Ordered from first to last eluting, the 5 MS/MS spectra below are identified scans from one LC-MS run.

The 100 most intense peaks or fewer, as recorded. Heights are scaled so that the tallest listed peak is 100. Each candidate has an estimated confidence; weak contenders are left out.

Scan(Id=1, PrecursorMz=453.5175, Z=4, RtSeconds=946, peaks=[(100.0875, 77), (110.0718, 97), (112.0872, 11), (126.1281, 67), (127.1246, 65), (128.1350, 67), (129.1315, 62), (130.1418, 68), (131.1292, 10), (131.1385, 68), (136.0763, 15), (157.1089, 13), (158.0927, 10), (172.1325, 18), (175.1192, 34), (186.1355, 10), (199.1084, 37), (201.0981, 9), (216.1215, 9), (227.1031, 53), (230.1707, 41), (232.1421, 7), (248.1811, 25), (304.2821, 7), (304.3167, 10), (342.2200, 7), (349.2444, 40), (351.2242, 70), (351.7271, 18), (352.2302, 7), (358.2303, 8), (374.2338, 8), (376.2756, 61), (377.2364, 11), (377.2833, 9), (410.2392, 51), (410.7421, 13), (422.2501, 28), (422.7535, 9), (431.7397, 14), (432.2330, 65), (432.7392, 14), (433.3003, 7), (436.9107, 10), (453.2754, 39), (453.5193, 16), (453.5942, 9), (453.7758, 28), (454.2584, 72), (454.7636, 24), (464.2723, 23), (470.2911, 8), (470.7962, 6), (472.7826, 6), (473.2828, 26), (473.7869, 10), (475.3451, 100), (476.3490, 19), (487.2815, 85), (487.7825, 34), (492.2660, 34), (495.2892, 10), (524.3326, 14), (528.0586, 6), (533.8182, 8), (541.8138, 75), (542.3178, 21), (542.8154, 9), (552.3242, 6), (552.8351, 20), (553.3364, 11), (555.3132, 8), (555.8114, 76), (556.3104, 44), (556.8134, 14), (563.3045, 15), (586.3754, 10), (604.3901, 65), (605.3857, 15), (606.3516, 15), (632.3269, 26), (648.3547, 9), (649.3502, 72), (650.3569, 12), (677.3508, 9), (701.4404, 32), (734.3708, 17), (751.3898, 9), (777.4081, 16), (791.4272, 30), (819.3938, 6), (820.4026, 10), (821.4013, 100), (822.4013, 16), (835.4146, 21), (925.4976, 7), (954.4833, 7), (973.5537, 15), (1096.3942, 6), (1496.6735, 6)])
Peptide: (+229.16)-K(+229.16)C(+57.02)PEHPEVK(+229.16)
Conf.: 0.99
PTMs: a TMT 6/10/11-plex tag on the N-terminus, a TMT 6/10/11-plex tag on K1, carbamidomethylation on C2 and a TMT 6/10/11-plex tag on K9
Molecular formula: C72[13C]12H138N17[15N]3O21S
Bond coverage: 6 of 8
Peak identities: 475.3451 y2, 110.0718 H immonium, 487.2815 b4²⁺, 555.8114 b5²⁺, 351.2242 y4²⁺, 131.1385 reporter ion, 130.1418 reporter ion, 126.1281 reporter ion, 128.1350 reporter ion, 604.3901 y3, 127.1246 reporter ion, 129.1315 reporter ion, 376.2756 y1, 556.3104 b5²⁺ 13C, 230.1707 intact tag, 487.7825 b4²⁺ 13C, 701.4404 y4, 476.3490 y2 13C, 351.7271 y4²⁺ 13C, 453.5193 p⁴⁺, 973.5537 b4, 556.8134 b5²⁺ 13C2, 586.3754 y3-H2O, 374.2338 b2²⁺, 352.2302 y4²⁺ 13C2, 342.2200 y4-H2O²⁺

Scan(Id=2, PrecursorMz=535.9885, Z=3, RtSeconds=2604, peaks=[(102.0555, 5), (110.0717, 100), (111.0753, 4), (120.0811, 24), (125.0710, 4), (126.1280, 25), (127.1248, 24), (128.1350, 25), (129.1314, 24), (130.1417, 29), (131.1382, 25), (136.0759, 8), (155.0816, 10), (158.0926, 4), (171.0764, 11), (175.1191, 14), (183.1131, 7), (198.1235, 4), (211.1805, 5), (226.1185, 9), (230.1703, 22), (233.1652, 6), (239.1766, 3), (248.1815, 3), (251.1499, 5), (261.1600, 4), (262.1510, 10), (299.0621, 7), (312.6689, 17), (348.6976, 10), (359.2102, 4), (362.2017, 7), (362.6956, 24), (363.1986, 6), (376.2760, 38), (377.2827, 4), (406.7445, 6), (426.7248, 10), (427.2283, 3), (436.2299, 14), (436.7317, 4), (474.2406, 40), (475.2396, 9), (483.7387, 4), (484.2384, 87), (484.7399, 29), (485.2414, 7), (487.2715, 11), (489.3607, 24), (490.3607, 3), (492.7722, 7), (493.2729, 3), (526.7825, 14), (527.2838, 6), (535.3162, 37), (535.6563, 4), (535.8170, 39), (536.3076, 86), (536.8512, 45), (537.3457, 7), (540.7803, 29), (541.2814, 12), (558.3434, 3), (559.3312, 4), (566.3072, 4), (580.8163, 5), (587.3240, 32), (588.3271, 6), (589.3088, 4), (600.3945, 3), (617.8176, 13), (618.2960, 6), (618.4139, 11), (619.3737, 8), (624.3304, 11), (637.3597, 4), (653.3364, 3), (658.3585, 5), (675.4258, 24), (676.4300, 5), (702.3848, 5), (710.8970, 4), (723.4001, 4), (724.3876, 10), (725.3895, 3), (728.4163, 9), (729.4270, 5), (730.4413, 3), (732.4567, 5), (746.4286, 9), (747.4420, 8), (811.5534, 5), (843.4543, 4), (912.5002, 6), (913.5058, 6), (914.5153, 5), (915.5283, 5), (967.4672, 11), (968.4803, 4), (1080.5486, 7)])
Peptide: (+229.16)-QLSSTIEELK(+229.16)
Conf.: 0.90
PTMs: a TMT 6/10/11-plex tag on the N-terminus and a TMT 6/10/11-plex tag on K10
Molecular formula: C65[13C]8H126N14[15N]2O23
Bond coverage: 6 of 9
Peak identities: 376.2760 y1, 130.1417 reporter ion, 128.1350 reporter ion, 126.1280 reporter ion, 131.1382 reporter ion, 127.1248 reporter ion, 489.3607 y2, 129.1314 reporter ion, 230.1703 intact tag, 618.4139 y3, 728.4163 b5-H2O, 746.4286 b5, 747.4420 y4, 102.0555 E immonium, 377.2827 y1 13C, 558.3434 b3, 490.3607 y2 13C, 600.3945 y3-H2O

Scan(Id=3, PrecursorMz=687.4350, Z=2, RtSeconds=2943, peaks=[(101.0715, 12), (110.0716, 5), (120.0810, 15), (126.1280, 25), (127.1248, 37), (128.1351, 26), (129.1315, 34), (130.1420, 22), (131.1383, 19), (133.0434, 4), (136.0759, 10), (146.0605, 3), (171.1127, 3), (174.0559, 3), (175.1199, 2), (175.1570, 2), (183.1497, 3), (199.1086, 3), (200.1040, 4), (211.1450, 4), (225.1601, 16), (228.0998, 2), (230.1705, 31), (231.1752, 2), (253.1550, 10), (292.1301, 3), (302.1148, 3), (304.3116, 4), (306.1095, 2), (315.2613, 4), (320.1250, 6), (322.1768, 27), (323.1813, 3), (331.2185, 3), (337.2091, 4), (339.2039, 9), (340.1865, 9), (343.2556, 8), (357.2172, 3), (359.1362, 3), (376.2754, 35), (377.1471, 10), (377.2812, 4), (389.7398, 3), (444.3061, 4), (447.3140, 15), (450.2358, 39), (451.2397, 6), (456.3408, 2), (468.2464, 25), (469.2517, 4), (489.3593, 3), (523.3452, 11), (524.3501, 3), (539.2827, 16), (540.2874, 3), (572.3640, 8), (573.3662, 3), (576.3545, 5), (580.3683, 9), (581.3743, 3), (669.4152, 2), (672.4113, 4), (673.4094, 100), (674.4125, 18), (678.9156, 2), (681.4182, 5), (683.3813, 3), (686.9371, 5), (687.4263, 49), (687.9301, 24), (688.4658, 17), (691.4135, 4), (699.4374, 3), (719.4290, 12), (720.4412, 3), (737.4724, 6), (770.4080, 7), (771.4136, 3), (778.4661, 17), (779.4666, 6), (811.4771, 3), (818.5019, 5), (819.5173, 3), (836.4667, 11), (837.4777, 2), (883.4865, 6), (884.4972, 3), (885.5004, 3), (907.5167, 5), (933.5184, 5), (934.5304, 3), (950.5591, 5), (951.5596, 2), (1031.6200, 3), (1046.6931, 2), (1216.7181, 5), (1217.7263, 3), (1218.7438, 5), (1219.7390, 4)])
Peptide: (+229.16)-ILENWLK(+229.16)
Conf.: 0.90
PTMs: a TMT 6/10/11-plex tag on the N-terminus and a TMT 6/10/11-plex tag on K7
Molecular formula: C60[13C]8H110N12[15N]2O15
Bond coverage: 5 of 6
Peak identities: 127.1248 reporter ion, 376.2754 y1, 129.1315 reporter ion, 230.1705 intact tag, 128.1351 reporter ion, 126.1280 reporter ion, 130.1420 reporter ion, 131.1383 reporter ion, 343.2556 b1, 681.4182 b4-H2O, 315.2613 a1, 377.2812 y1 13C, 699.4374 b4, 1031.6200 y6, 885.5004 b5, 489.3593 y2, 678.9156 p-NH3²⁺, 231.1752 intact tag 13C, 456.3408 b2

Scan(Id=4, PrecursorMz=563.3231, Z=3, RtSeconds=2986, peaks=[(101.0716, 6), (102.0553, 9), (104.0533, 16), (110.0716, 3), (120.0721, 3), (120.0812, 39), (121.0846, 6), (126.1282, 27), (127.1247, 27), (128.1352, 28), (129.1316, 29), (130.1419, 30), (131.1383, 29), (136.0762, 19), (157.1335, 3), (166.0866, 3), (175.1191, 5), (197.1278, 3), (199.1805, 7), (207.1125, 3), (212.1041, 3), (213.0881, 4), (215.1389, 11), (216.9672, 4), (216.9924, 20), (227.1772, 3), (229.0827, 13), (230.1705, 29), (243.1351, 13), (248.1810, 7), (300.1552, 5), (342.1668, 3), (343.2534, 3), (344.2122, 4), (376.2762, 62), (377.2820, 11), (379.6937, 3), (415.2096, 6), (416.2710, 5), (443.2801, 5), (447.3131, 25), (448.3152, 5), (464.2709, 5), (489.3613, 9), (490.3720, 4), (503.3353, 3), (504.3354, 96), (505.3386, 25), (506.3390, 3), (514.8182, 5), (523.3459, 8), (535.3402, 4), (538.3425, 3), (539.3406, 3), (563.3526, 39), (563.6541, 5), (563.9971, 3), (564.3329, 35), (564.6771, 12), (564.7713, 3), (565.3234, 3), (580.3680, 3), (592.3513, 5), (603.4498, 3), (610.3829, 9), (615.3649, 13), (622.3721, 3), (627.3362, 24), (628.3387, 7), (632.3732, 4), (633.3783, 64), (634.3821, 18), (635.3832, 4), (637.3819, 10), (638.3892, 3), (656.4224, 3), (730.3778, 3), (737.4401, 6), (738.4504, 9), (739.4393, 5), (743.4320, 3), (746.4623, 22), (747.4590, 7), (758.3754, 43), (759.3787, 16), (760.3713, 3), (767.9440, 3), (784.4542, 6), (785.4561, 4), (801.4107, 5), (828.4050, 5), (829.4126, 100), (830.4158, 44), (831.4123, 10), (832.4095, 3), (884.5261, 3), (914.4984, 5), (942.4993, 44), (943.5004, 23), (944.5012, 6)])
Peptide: (+229.16)-FSYMAIIEGAK(+229.16)
Conf.: 0.99
PTMs: a TMT 6/10/11-plex tag on the N-terminus and a TMT 6/10/11-plex tag on K11
Molecular formula: C73[13C]8H128N14[15N]2O20S
Bond coverage: 9 of 10
Peak identities: 829.4126 b5, 504.3354 y3, 633.3783 y4, 376.2762 y1, 942.4993 b6, 830.4158 b5 13C, 758.3754 b4, 120.0812 F immonium, 130.1419 reporter ion, 230.1705 intact tag, 131.1383 reporter ion, 129.1316 reporter ion, 128.1352 reporter ion, 126.1282 reporter ion, 127.1247 reporter ion, 447.3131 y2, 505.3386 y3 13C, 627.3362 b3, 943.5004 b6 13C, 746.4623 y5, 136.0762 Y immonium, 634.3821 y4 13C, 104.0533 M immonium, 759.3787 b4 13C, 243.1351 int(IE), 615.3649 y4-H2O, 377.2820 y1 13C, 215.1389 int(IE-CO), 831.4123 b5 13C2, 102.0553 E immonium, 747.4590 y5 13C, 628.3387 b3 13C, 199.1805 int(II-CO), 121.0846 F immonium 13C, 944.5012 b6 13C2, 914.4984 a6, 464.2709 b2, 300.1552 int(IEG), 448.3152 y2 13C, 635.3832 y4 13C2, 227.1772 int(II), 506.3390 y3 13C2, 832.4095 b5 13C3, 730.3778 a4

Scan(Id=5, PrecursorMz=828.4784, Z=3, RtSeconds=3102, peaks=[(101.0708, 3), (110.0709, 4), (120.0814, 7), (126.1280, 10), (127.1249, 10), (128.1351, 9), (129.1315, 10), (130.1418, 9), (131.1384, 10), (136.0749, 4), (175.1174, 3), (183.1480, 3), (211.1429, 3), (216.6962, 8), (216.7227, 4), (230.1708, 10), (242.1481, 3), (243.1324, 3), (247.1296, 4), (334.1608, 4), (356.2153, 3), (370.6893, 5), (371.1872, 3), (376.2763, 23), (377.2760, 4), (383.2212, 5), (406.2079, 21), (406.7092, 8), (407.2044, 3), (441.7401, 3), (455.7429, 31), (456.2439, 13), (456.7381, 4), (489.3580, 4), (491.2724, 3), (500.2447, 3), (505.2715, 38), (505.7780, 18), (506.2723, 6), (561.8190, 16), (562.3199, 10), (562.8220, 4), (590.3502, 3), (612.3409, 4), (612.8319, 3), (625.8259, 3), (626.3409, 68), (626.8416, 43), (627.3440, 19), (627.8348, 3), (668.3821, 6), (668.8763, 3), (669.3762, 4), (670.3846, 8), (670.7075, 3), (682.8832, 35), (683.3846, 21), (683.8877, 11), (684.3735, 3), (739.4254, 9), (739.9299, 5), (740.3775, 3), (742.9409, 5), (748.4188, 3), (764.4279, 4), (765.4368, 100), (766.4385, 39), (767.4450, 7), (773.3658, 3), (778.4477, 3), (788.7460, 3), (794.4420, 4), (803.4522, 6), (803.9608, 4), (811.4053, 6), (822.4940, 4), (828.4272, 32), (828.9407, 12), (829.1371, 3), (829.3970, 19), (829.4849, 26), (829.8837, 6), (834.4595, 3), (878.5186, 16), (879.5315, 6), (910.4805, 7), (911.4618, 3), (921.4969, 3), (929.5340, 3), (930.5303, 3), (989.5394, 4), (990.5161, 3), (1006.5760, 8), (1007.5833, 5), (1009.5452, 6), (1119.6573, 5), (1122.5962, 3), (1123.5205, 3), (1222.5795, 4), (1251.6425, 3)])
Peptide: (+229.16)-NMGAHAVVLELLQIPYEK(+229.16)
Conf.: 0.99
PTMs: a TMT 6/10/11-plex tag on the N-terminus and a TMT 6/10/11-plex tag on K18
Molecular formula: C108[13C]8H189N25[15N]2O30S
Bond coverage: 12 of 17
Peak identities: 765.4368 y4, 626.3409 b10²⁺, 626.8416 b10²⁺ 13C, 766.4385 y4 13C, 505.2715 b8²⁺, 682.8832 b11²⁺, 455.7429 b7²⁺, 376.2763 y1, 406.2079 b6²⁺, 683.3846 b11²⁺ 13C, 627.3440 b10²⁺ 13C2, 505.7780 b8²⁺ 13C, 561.8190 b9²⁺, 878.5186 y5, 456.2439 b7²⁺ 13C, 683.8877 b11²⁺ 13C2, 562.3199 b9²⁺ 13C, 126.1280 reporter ion, 230.1708 intact tag, 129.1315 reporter ion, 127.1249 reporter ion, 131.1384 reporter ion, 128.1351 reporter ion, 130.1418 reporter ion, 739.4254 b12²⁺, 1006.5760 y6, 406.7092 b6²⁺ 13C, 767.4450 y4 13C2, 910.4805 b7, 803.4522 b13²⁺, 811.4053 b6, 1009.5452 b8, 668.3821 y3, 370.6893 b5²⁺, 739.9299 b12²⁺ 13C, 1119.6573 y7, 383.2212 y4²⁺, 1007.5833 y6 13C, 794.4420 b13-H2O²⁺, 562.8220 b9²⁺ 13C2, 803.9608 b13²⁺ 13C, 136.0749 Y immonium, 110.0709 H immonium, 377.2760 y1 13C, 740.3775 b5, 243.1324 int(LE), 242.1481 int(LQ), 101.0708 Q immonium, 211.1429 int(IP), 371.1872 b5²⁺ 13C, 183.1480 int(IP-CO), 356.2153 int(LEL)

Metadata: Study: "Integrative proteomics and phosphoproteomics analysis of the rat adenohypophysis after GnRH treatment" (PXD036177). Sample species: Rattus norvegicus. Recorded for this sample: material: adenohypophysis; multiplexed conditions: negative control and GnRH (gonadorelin) treated. The proteins underwent trypsin digestion. The spectra come from Q Exactive HF, and fragmentation was by HCD.